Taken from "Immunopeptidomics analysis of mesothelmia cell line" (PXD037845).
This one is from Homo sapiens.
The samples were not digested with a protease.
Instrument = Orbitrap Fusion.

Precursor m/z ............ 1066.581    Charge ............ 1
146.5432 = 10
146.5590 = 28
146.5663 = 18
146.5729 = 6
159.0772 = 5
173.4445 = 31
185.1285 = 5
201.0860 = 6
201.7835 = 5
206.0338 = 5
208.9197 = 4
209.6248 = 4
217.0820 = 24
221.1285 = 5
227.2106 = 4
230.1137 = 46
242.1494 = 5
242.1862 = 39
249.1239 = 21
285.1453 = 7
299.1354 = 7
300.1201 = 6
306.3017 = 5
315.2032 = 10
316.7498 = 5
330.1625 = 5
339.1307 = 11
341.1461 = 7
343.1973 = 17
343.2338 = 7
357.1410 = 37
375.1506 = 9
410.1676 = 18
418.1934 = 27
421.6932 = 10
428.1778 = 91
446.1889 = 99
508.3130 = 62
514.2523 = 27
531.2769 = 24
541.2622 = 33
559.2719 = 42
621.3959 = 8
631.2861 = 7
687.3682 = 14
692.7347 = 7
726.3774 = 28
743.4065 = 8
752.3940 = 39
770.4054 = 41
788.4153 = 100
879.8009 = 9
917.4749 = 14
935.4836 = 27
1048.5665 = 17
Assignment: SETGALKTFI (0.99)
Modified residues: none
Molecular formula: C48H79N11O16
Theoretical neutral mass: 1065.5706 Da
Share of listed intensity explained: 68%
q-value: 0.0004
Source protein: AP-2 complex subunit mu (AP2M1, Q96CW1)
Species: Homo sapiens
Annotated peaks:
788.4153: b8
446.1889: b5
428.1778: b5-H2O
508.3130: y4
230.1137: TGA internal
559.2719: b6
770.4054: b8-H2O
242.1862: LK internal
541.2622: b6-H2O
935.4836: b9
418.1934: a5
217.0820: b2
531.2769: a6
249.1239: TF internal
343.1973: TGAL internal
1048.5665: p-H2O
917.4749: b9-H2O
687.3682: b7
375.1506: b4
621.3959: y5
343.2338: LKT internal
159.0772: TG internal
221.1285: TF-CO internal
185.1285: AL internal
242.1494: GAL internal